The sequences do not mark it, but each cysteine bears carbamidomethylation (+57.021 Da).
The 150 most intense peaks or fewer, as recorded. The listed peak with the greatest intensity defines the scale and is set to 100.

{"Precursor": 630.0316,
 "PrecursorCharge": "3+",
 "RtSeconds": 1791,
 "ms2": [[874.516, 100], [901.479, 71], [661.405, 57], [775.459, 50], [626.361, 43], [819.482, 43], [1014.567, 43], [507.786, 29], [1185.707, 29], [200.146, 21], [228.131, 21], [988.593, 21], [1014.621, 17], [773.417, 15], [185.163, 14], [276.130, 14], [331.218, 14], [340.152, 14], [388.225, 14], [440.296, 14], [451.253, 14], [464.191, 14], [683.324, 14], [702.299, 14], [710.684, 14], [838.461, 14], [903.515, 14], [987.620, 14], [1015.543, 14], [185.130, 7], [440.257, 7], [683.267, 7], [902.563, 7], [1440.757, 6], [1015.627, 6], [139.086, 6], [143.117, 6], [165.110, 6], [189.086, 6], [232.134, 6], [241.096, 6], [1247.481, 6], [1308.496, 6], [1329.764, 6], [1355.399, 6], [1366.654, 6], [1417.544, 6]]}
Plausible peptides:
- RVLAGEFQIVNPYLLR (prob. 90%)
Modifications: none | Monoisotopic mass: 1887.0731 Da | Precursor mass error: -0.0 ppm | Intensity explained: 52% | Bond coverage: 8 of 15 | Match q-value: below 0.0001 | Measured neutral mass: 1887.073 Da
Fragment annotation: 185.130 (b3++) | 388.225 (y6++) | 440.296 (b4) | 451.253 (b8++) | 507.786 (b9++) | 626.361 (b6) | 661.405 (y5) | 773.417 (b7) | 775.459 (y6) | 874.516 (y7) | 901.479 (b8) | 1014.567 (b9)

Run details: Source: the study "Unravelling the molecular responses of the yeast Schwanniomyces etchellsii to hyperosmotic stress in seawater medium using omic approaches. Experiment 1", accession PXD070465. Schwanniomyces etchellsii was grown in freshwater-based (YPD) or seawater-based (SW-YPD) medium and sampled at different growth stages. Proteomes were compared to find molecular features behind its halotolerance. Conditions of this sample: organism: Schwanniomyces etchellsii; strain: CECT 11406; material: yeast cells. The digesting enzyme was trypsin. Which instrument? TripleTOF 6600+.